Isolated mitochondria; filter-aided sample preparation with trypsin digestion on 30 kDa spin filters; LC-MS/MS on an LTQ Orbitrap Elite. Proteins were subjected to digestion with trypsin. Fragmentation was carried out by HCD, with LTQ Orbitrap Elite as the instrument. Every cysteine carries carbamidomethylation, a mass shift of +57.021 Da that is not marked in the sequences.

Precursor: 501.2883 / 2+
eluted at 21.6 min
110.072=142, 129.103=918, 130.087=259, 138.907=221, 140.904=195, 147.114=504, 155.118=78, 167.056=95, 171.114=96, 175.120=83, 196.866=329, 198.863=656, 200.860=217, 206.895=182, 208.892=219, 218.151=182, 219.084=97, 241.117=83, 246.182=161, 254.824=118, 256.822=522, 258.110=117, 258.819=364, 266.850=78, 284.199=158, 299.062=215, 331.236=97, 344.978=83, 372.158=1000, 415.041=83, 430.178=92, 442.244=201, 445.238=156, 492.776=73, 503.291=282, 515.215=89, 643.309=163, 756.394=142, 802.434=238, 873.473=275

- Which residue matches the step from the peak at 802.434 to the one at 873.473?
  A residue mass of 71.037, that of alanine (A), matches the observed gap of 71.039.

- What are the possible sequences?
  * KAGEQEIVK - 0.99

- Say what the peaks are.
  y_1-H2O (129.103), y_1-NH3 (130.087), y_1 (147.114), y_2 (246.182), precursor-NH3++ (492.776), b_6 (643.309), b_7 (756.394), y_7 (802.434), y_8 (873.473)

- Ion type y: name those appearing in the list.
  y1, y2, y7 and y8.

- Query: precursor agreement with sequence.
  That is an error of +6.7 ppm, since the calculated m/z is 501.2849.

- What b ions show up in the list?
  b6 and b7.

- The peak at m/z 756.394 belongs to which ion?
  The peak at m/z 756.394 is assigned to b_7, which represents the first 7 residues (KAGEQEI), charge 1+.